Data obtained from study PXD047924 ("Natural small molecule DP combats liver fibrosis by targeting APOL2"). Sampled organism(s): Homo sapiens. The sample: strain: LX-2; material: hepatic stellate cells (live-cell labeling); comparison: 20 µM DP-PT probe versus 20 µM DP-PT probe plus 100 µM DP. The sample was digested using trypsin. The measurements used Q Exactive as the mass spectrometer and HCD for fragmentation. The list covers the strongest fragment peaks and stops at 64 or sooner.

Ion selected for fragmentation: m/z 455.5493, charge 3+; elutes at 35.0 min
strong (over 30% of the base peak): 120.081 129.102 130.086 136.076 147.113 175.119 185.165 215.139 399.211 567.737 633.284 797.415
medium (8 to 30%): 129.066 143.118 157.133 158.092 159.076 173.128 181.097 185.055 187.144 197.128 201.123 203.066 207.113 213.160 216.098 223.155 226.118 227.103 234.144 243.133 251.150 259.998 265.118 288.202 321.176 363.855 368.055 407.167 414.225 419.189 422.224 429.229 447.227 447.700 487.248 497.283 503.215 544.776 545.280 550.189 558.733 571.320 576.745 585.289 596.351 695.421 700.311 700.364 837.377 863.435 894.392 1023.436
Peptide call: VLEEGHDYTSSK
Reliability: 99%
Runners-up: -
Modified residues: none; Theoretical neutral mass: 1363.6256 Da; Explained intensity: 45%; Bonds covered: 11 of 11; Protein's organism: Homo sapiens; Observed mass: 1363.626 Da; Cleavage: one end was not made by the enzyme; Stretches of unproven order: none
Peak annotations: y1-H2O at 129.102 | a2 at 185.165 | y10-H2O++ at 567.737 | y1 at 147.113 | y1-NH3 at 130.086 | imm. Y at 136.076 | y11++ at 633.284 | y2 at 234.144 | y6 at 700.311 | y9-H2O++ at 503.215 | y8++ at 447.700 | b2 at 213.160 | y8 at 894.392 | y10++ at 576.745 | y3 at 321.176 | y7++ at 419.189 | y5 at 585.289 | y4 at 422.224 | y9 at 1023.436 | y7 at 837.377